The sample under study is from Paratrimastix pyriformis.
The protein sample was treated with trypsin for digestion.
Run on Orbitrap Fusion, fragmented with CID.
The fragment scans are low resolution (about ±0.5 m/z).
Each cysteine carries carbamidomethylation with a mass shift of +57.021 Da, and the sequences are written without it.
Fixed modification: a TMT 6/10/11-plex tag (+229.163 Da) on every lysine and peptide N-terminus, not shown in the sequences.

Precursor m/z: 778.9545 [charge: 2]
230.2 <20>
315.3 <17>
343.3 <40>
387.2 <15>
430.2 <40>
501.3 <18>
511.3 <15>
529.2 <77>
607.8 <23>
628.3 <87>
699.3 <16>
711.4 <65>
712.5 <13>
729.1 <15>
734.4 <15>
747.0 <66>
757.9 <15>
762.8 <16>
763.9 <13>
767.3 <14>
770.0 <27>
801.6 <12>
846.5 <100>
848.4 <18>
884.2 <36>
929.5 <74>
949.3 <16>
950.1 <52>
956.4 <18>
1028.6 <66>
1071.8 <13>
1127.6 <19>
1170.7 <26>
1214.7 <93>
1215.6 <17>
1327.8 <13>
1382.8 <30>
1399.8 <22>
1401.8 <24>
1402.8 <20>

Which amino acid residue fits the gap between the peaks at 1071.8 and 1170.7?
Gap of 98.9 observed, consistent with residue mass 99.1 for valine (V).

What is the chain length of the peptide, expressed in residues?
12 amino acid residues.

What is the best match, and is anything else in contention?
ISVVFAPQVPDR
Match probability: 99%

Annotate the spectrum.
y3 at 387.2; y6 at 711.4; y8 at 929.5; y9 at 1028.6; y10 at 1127.6; y11 at 1214.7; y11^2 at 607.8; b1 at 343.3; b2 at 430.2; b3 at 529.2; b4 at 628.3; b6 at 846.5; b8 at 1071.8; b9 at 1170.7; b11 at 1382.8; b3-18 at 511.3; a1 at 315.3; a3 at 501.3; parent-18^2 at 770.0; y6 M+1 at 712.5; y11 M+1 at 1215.6